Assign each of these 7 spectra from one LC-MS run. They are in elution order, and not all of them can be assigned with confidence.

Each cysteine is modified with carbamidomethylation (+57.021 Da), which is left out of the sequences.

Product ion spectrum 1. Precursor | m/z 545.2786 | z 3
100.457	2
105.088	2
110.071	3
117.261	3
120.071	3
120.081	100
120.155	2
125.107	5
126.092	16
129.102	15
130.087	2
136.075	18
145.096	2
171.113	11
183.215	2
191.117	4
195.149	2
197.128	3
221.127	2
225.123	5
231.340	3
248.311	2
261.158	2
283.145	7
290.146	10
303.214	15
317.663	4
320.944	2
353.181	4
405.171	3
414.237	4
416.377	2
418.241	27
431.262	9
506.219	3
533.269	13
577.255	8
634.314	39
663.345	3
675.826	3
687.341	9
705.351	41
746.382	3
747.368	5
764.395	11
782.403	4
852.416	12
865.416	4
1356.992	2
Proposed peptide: (+42.01)-KLFYSTFATDDRK
How sure: fairly confident, 90%
Modified residues: acetylation on the N-terminus
Precursor mass error: -0.5 ppm
Intensity explained: 76%
Protein match: Enoyl-CoA hydratase, mitochondrial (ECHS1, P30084)
Peak labels:
100.457	2	?
105.088	2	?
110.071	3	?
117.261	3	?
120.071	3	?
120.081	100	imm. F
120.155	2	?
125.107	5	?
126.092	16	?
129.102	15	y1-H2O
130.087	2	y1-NH3
136.075	18	imm. Y
145.096	2	?
171.113	11	b1
183.215	2	?
191.117	4	?
195.149	2	?
197.128	3	?
221.127	2	?
225.123	5	?
231.340	3	?
248.311	2	?
261.158	2	int LF
283.145	7	?
290.146	10	?
303.214	15	y2
317.663	4	y5++
320.944	2	?
353.181	4	y6++
405.171	3	?
414.237	4	b3-NH3
416.377	2	?
418.241	27	y3
431.262	9	b3
506.219	3	?
533.269	13	y4
577.255	8	?
634.314	39	y5
663.345	3	b5-H2O
675.826	3	y11++
687.341	9	y6-H2O
705.351	41	y6
746.382	3	?
747.368	5	?
764.395	11	b6-H2O
782.403	4	b6
852.416	12	y7
865.416	4	?
1356.992	2	?

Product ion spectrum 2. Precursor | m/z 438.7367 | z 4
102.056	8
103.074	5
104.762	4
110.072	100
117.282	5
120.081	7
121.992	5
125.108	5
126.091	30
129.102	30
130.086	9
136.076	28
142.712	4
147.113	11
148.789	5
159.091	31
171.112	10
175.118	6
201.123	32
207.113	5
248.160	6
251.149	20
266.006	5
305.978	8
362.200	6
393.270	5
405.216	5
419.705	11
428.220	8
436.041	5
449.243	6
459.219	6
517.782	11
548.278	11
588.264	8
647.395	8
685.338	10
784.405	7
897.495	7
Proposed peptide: (+42.01)-KYAAELHLVHWNTK
How sure: fairly confident, 90%
Modified residues: acetylation on the N-terminus
Precursor mass error: +1.3 ppm
Intensity explained: 71%
Peak labels:
102.056	8	imm. E
103.074	5	?
104.762	4	?
110.072	100	imm. H
117.282	5	?
120.081	7	?
121.992	5	?
125.108	5	?
126.091	30	?
129.102	30	y1-H2O
130.086	9	y1-NH3
136.076	28	imm. Y
142.712	4	?
147.113	11	y1
148.789	5	?
159.091	31	imm. W
171.112	10	b1
175.118	6	?
201.123	32	?
207.113	5	?
248.160	6	y2
251.149	20	int LH
266.006	5	?
305.978	8	?
362.200	6	y3
393.270	5	?
405.216	5	b3
419.705	11	b7-NH3++
428.220	8	b7++
436.041	5	?
449.243	6	y7++
459.219	6	b4-NH3
517.782	11	y8++
548.278	11	y4
588.264	8	b5-NH3
647.395	8	?
685.338	10	y5
784.405	7	y6
897.495	7	y7

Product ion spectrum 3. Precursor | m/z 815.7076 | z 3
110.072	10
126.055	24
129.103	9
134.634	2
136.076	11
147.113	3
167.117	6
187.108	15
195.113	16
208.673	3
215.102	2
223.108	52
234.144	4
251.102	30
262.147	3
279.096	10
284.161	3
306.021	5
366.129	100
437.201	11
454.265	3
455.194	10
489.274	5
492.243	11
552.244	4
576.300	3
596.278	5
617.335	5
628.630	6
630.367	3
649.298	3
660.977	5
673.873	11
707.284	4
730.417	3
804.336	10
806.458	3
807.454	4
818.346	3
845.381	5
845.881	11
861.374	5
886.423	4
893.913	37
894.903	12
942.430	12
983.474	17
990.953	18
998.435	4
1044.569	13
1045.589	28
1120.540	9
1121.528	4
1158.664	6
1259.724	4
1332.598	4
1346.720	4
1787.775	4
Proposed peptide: SYDVPPPPMEPDHPFYS(+27.99)NISK
How sure: tentative, 60%
Other contenders: SYDVPPPPMEPDHPFYSNIS(+27.99)K, doubtful, 15%; other, doubtful, 25%
Peak labels under the best match:
110.072	10	imm. H
126.055	24	?
129.103	9	y1-H2O
134.634	2	?
136.076	11	imm. Y
147.113	3	y1
167.117	6	int PP-CO
187.108	15	int DV-CO
195.113	16	int PP
208.673	3	?
215.102	2	int DV
223.108	52	a2
234.144	4	y2
251.102	30	b2
262.147	3	?
279.096	10	int YD
284.161	3	?
306.021	5	?
366.129	100	b3
437.201	11	?
454.265	3	?
455.194	10	int PPME
489.274	5	?
492.243	11	y8++
552.244	4	int PPPME
576.300	3	y5
596.278	5	?
617.335	5	?
628.630	6	?
630.367	3	?
649.298	3	int PPPPME
660.977	5	?
673.873	11	?
707.284	4	int PMEPDH
730.417	3	?
804.336	10	?
806.458	3	?
807.454	4	?
818.346	3	?
845.381	5	y14++
845.881	11	?
861.374	5	?
886.423	4	y7
893.913	37	y15++
894.903	12	?
942.430	12	y16++
983.474	17	y8
990.953	18	y17++
998.435	4	?
1044.569	13	?
1045.589	28	?
1120.540	9	y9
1121.528	4	?
1158.664	6	?
1259.724	4	?
1332.598	4	y11
1346.720	4	?
1787.775	4	?

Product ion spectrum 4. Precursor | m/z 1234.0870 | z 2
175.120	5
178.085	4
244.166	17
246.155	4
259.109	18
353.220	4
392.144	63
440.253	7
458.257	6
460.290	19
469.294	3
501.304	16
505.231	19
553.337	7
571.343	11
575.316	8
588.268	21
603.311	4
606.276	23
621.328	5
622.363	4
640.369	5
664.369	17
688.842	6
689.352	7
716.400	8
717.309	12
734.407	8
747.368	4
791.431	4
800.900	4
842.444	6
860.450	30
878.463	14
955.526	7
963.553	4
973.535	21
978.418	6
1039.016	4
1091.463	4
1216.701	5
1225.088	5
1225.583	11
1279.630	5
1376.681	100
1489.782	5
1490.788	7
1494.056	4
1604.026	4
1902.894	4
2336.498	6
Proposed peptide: (+42.01)-YADLTEDQLPSCESLKDTIAR
How sure: fairly confident, 90%
Modified residues: acetylation on the N-terminus
Precursor mass error: +0.4 ppm
Intensity explained: 58%
Protein match: Phosphoglycerate mutase 1 (PGAM1, P18669)
Peak labels:
175.120	5	y1
178.085	4	a1
244.166	17	?
246.155	4	y2
259.109	18	b2-H2O
353.220	4	?
392.144	63	b3
440.253	7	?
458.257	6	?
460.290	19	y4
469.294	3	?
501.304	16	?
505.231	19	b4
553.337	7	?
571.343	11	?
575.316	8	y5
588.268	21	b5-H2O
603.311	4	?
606.276	23	b5
621.328	5	?
622.363	4	?
640.369	5	?
664.369	17	?
688.842	6	y12++
689.352	7	?
716.400	8	?
717.309	12	b6-H2O
734.407	8	?
747.368	4	?
791.431	4	?
800.900	4	y14-NH3++
842.444	6	?
860.450	30	?
878.463	14	?
955.526	7	?
963.553	4	?
973.535	21	?
978.418	6	b8
1039.016	4	?
1091.463	4	?
1216.701	5	?
1225.088	5	prec-H2O++
1225.583	11	prec-NH3++
1279.630	5	y11
1376.681	100	y12
1489.782	5	y13
1490.788	7	y13 isotope
1494.056	4	?
1604.026	4	?
1902.894	4	?
2336.498	6	?

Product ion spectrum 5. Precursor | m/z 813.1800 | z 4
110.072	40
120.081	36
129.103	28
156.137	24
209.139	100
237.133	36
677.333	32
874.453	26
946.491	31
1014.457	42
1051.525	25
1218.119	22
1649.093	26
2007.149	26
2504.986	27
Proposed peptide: HVFGESDELIGQKVAHALAEGLGVIACIGEK at M+2
How sure: tentative, 60%
Other contenders: other, tentative, 40%
Peak labels:
110.072	40	imm. H
120.081	36	imm. F
129.103	28	y1-H2O
156.137	24	?
209.139	100	a2
237.133	36	b2
677.333	32	y6
874.453	26	b16++
946.491	31	y9
1014.457	42	b9
1051.525	25	?
1218.119	22	?
1649.093	26	?
2007.149	26	?
2504.986	27	?

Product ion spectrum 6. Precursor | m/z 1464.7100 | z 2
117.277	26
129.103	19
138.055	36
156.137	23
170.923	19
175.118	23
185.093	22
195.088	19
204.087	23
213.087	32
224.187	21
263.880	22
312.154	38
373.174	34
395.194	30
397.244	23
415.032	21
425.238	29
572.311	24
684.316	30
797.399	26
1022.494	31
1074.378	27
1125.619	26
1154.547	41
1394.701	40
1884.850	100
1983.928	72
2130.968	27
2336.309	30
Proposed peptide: DKEPDVLFVGDSMVQ(+0.98)LMQQYEIWR at M+1
How sure: leaning, 70%
Other contenders: DKEPDVLFVGDSMVQLMQ(+0.98)QYEIWR at M+1, doubtful, 5%; DKEPDVLFVGDSMVQLMQQ(+0.98)YEIWR at M+1, doubtful, 5%; other, doubtful, 20%
Protein match: Platelet-activating factor acetylhydrolase IB subunit alpha2 (PAFAH1B2, P68402)
Peak labels under the best match:
117.277	26	?
129.103	19	?
138.055	36	?
156.137	23	?
170.923	19	?
175.118	23	y1
185.093	22	int PD-CO
195.088	19	?
204.087	23	?
213.087	32	int PD
224.187	21	?
263.880	22	?
312.154	38	int PDV
373.174	34	b3
395.194	30	?
397.244	23	?
415.032	21	?
425.238	29	int PDVL
572.311	24	?
684.316	30	b6
797.399	26	b7
1022.494	31	y7
1074.378	27	?
1125.619	26	?
1154.547	41	b20-NH3++
1394.701	40	?
1884.850	100	y15
1983.928	72	y16
2130.968	27	y17
2336.309	30	?

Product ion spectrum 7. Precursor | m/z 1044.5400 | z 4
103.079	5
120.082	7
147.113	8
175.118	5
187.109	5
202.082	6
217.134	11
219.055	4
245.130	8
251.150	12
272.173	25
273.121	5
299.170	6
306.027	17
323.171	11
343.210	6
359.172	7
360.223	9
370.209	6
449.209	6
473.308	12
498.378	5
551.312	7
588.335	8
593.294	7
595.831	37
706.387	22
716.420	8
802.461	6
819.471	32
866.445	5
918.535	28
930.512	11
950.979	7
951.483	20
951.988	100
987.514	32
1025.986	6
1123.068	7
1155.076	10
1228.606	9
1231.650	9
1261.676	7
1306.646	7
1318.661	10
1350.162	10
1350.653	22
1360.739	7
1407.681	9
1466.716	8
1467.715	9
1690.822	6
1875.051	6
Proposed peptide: LHGGIDILVSNAAVNPFFGSIM(+15.99)DVTEEVWDKTLDINVK at M+2
How sure: tentative, 55%
Other contenders: LHGGIDILVSNAAVNPFFGSLM(+15.99)DVTEEVWDKTLDINVK at M+2, doubtful, 20%; LHGGIDILVSNAAVN(+0.98)PFFGSLM(+15.99)DVTEEVWDKTLDINVK at M+1, doubtful, 10%
Peak labels under the best match:
103.079	5	?
120.082	7	imm. F
147.113	8	y1
175.118	5	?
187.109	5	?
202.082	6	?
217.134	11	?
219.055	4	?
245.130	8	?
251.150	12	b2
272.173	25	?
273.121	5	?
299.170	6	?
306.027	17	?
323.171	11	?
343.210	6	?
359.172	7	int NPF
360.223	9	y3
370.209	6	?
449.209	6	?
473.308	12	y4
498.378	5	?
551.312	7	b11-H2O++
588.335	8	y5
593.294	7	b6
595.831	37	b12++
706.387	22	b7
716.420	8	?
802.461	6	y7
819.471	32	b8
866.445	5	?
918.535	28	b9
930.512	11	?
950.979	7	?
951.483	20	?
951.988	100	?
987.514	32	?
1025.986	6	y17++
1123.068	7	?
1155.076	10	?
1228.606	9	?
1231.650	9	y10
1261.676	7	b13
1306.646	7	?
1318.661	10	?
1350.162	10	y23++
1350.653	22	y23++ isotope
1360.739	7	b14
1407.681	9	?
1466.716	8	?
1467.715	9	?
1690.822	6	?
1875.051	6	?

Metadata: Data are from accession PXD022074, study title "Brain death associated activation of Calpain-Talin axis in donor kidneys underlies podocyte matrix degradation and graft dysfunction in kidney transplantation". The sample was obtained from Homo sapiens. Experimental condition: run type: fraction series; material: kidney cortex biopsy, pooled; fraction: gel slice 18. Digestion: trypsin. The mass spectrometer was Q Exactive HF.